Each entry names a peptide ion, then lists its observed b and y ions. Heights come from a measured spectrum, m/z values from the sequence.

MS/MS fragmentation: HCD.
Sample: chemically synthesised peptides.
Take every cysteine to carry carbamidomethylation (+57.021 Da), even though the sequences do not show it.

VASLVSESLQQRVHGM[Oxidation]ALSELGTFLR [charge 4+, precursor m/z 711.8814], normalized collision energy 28
-----
171.113:56 = b2
175.119:5 = y1
258.145:21 = b3
288.203:3 = y2
353.716:2 = y6++
371.229:14 = b4
435.271:6 = y3
461.753:1 = y8++
470.297:6 = b5
516.273:1 = y14+++
536.319:8 = y4
593.341:44 = y5
641.675:1 = b18+++
691.374:4 = y18+++
706.425:13 = y6
720.385:7 = y19+++
724.372:6 = y13++
763.399:7 = y20+++
773.404:3 = b8
792.409:55 = y21+++
825.432:59 = y22+++
835.467:7 = y7
851.956:2 = y15++
863.127:14 = y23+++
892.138:100 = y24+++
905.467:4 = b17++
915.817:32 = y25+++
922.499:17 = y8
962.009:3 = b18++
980.015:4 = y17++
1005.525:2 = b19++
1035.583:3 = y9
1036.557:3 = y18++
1070.047:9 = b20++
1080.073:4 = y19++
1188.110:5 = y21++
1237.645:3 = y22++
1310.677:4 = y12
-----

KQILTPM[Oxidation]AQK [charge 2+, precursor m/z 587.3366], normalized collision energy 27
-----
147.113:15 = y1
257.161:28 = b2
275.171:7 = y2
295.652:2 = y5++
346.208:10 = y3
370.245:44 = b3
402.718:1 = y7++
414.736:3 = b7++
450.255:4 = b8++
483.329:30 = b4
493.244:2 = y4
514.284:41 = b9++
523.289:15 = y9++
584.377:36 = b5
590.297:100 = y5
691.344:58 = y6
804.428:72 = y7
828.465:5 = b7
899.502:10 = b8
917.512:93 = y8
1027.560:12 = b9
1045.571:46 = y9
-----

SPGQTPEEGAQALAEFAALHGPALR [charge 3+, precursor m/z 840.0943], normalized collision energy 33
-----
175.119:20 = y1
185.092:22 = b2
242.114:16 = b3
288.203:5 = y2
325.690:26 = y6++
370.172:40 = b4
382.232:8 = y7++
417.751:10 = y8++
453.269:9 = y9++
456.293:27 = y4
471.220:52 = b5
513.314:100 = y5
526.804:13 = y10++
591.325:9 = y11++
626.844:7 = y12++
650.373:86 = y6
683.385:14 = y13++
697.315:7 = b7
718.904:4 = y14++
763.457:36 = y7
782.933:4 = y15++
818.452:6 = y16++
826.358:6 = b8
834.494:40 = y8
846.963:16 = y17++
883.379:9 = b9
905.532:47 = y9
911.484:15 = y18++
954.416:13 = b10
976.005:5 = y19++
1024.532:90 = y20++
1052.600:38 = y10
1075.055:24 = y21++
1080.521:3 = b22++
1082.475:9 = b11
1153.512:21 = b12
1167.595:10 = y23++
1181.643:34 = y11
1252.680:51 = y12
1266.596:5 = b13
1365.764:19 = y13
1436.801:14 = y14
1466.676:3 = b15
1564.859:5 = y15
1692.918:2 = y17
-----

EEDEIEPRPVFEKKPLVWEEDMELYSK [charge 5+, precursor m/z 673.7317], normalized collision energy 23
-----
147.113:16 = y1
199.108:3 = y3++
234.145:44 = y2
255.650:13 = y4++
259.092:22 = b2
320.171:4 = y5++
374.119:4 = b3
385.691:30 = y6++
397.208:78 = y3
443.205:15 = y7++
503.162:6 = b4
507.726:17 = y8++
510.292:87 = y4
572.247:8 = y9++
632.326:4 = y15+++
639.335:100 = y5
665.287:24 = y10++
679.361:9 = b17+++
741.388:18 = b18+++
770.375:47 = y6
784.402:8 = b19+++
827.416:4 = b20+++
865.759:18 = b21+++
874.121:8 = y21+++
885.402:59 = y7
917.135:5 = y22+++
952.453:5 = b23+++
954.830:6 = y23+++
1014.445:48 = y8
1143.487:17 = y9
-----

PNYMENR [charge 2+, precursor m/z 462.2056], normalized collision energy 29
-----
175.119:14 = y1
212.103:48 = b2
289.162:20 = y2
375.166:11 = b3
418.204:27 = y3
549.245:33 = y4
712.308:80 = y5
826.351:100 = y6
-----

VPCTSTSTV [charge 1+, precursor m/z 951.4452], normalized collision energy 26
-----
197.128:17 = b2
219.134:3 = y2
357.159:32 = b3
407.214:3 = y4
458.207:43 = b4
545.239:37 = b5
595.293:8 = y6
646.286:39 = b6
733.319:40 = b7
755.324:11 = y7
834.366:41 = b8
852.377:100 = y8
-----

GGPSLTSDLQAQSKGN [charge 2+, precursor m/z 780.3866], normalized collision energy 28
-----
115.050:1 = b2
133.061:2 = y1
190.082:3 = y2
212.103:8 = b3
299.135:24 = b4
318.177:23 = y3
405.209:61 = y4
412.219:37 = b5
513.267:20 = b6
524.257:1 = y10++
533.268:27 = y5
574.781:1 = y11++
600.299:6 = b7
604.305:57 = y6
631.323:2 = y12++
685.849:1 = b14++
714.360:22 = b15++
715.326:24 = b8
723.365:60 = y14++
732.363:23 = y7
751.876:3 = y15++
828.410:13 = b9
845.448:23 = y8
956.468:10 = b10
960.474:22 = y9
1027.505:8 = b11
1047.506:57 = y10
1148.554:100 = y11
1155.564:9 = b12
1242.596:4 = b13
1261.638:18 = y12
1348.670:8 = y13
1370.691:1 = b14
1427.713:1 = b15
1445.723:1 = y14
-----

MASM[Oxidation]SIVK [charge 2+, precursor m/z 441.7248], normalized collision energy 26
-----
147.113:11 = y1
203.085:35 = b2
246.181:5 = y2
290.117:2 = b3
340.686:4 = y6++
359.265:1 = y3
376.205:4 = y7++
437.152:1 = b4
446.297:5 = y4
524.184:1 = b5
593.333:5 = y5
637.268:1 = b6
680.365:100 = y6
736.337:2 = b7
751.402:96 = y7
-----

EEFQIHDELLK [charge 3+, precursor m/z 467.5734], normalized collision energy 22
-----
147.113:4 = y1
259.092:2 = b2
260.197:2 = y2
373.281:1 = y3
377.708:22 = y6++
434.250:67 = y7++
498.280:41 = y8++
502.324:2 = y4
571.814:100 = y9++
617.350:6 = y5
636.335:5 = y10++
754.409:7 = y6
867.493:5 = y7
1141.516:1 = b9
-----